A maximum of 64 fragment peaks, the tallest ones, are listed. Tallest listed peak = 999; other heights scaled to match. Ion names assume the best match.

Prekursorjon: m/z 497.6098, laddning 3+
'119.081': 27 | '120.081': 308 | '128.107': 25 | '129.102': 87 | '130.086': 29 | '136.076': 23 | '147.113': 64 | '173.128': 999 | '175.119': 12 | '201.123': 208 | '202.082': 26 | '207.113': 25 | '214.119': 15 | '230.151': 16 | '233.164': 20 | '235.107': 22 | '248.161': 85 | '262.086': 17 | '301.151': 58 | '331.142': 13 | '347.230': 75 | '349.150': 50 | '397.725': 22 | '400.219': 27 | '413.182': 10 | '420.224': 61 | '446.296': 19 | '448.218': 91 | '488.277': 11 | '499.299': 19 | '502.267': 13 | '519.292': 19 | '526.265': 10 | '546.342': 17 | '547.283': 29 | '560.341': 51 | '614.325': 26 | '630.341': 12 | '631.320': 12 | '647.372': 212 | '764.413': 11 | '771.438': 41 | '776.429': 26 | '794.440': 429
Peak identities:
y_1 175.119
y_5 499.299
y_6 614.325
b_4 546.342
b_6 764.413
Y immonium 136.076
ID: RLLYM[Oxidation]AIDGVAPR, high, 90%
Chemical formula: C66H111N19O18S
Calculated mass: 1489.8075 Da
Protein: 5'-3' exoribonuclease 2 (XRN2, Q9H0D6)
Location: 96-108
Species: Homo sapiens
Neutral mass: 1489.808 Da
Order not fixed by the main ion series: R1-Y4, M5-A6, G9-P12

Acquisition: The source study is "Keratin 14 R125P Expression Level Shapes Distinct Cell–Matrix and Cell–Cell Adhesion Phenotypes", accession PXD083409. Organism of origin: Homo sapiens. Sample conditions: material: integrin adhesion complexes from keratinocytes; time: 72 h culture; extract: DTBP-crosslinked integrin adhesion complex isolation, in-gel trypsin digestion. Proteolysis: trypsin. What were the spectra measured on? Q Exactive HF.